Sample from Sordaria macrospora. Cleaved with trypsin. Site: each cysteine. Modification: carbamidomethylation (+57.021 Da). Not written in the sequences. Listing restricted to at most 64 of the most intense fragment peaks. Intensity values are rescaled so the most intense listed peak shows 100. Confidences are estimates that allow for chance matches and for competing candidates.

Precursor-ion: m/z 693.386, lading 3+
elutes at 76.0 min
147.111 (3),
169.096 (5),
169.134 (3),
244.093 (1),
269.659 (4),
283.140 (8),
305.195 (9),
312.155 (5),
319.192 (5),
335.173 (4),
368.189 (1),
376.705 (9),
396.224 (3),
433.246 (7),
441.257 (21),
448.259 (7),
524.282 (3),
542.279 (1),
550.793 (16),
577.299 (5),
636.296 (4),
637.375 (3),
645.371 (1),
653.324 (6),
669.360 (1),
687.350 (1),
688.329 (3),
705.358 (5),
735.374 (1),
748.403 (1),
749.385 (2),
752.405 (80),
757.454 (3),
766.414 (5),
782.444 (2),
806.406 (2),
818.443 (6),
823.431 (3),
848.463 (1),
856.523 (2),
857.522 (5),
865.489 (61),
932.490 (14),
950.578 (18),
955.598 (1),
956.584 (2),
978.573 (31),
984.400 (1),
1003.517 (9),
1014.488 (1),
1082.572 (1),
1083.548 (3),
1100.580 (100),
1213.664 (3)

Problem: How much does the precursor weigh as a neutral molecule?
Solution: Evaluating 3 × (m/z − 1.00728) gives 2077.136 Da.

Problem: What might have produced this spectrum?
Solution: RLGNPVDLLPANLQEIGMK 99%

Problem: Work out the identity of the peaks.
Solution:
147.11  y1+
335.17  y3+
448.26  y4+
577.30  y5+
705.36  y6+
818.44  y7+
932.49  y8+
1003.52  y9+
1100.58  y10+
550.79  y10++
1213.66  y11+
441.26  b4+
269.66  b5++
637.38  b6+
319.19  b6++
752.41  b7+
376.71  b7++
865.49  b8+
433.25  b8++
978.57  b9+
687.35  y6-H2O+
688.33  y6-NH3+
1082.57  y10-H2O+
1083.55  y10-NH3+
542.28  y10-NH3++
735.37  b7-NH3+
368.19  b7-NH3++
848.46  b8-NH3+
950.58  a9+
169.10  internal-PA
283.14  internal-PAN
312.16  internal-PVD
396.22  internal-LPAN
524.28  internal-PANLQ
653.32  internal-PANLQE

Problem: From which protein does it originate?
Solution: S-adenosyl-L-methionine-dependent methyltransferase (SMACR_06301, A0A8S8Z9E5), residues 275 to 293.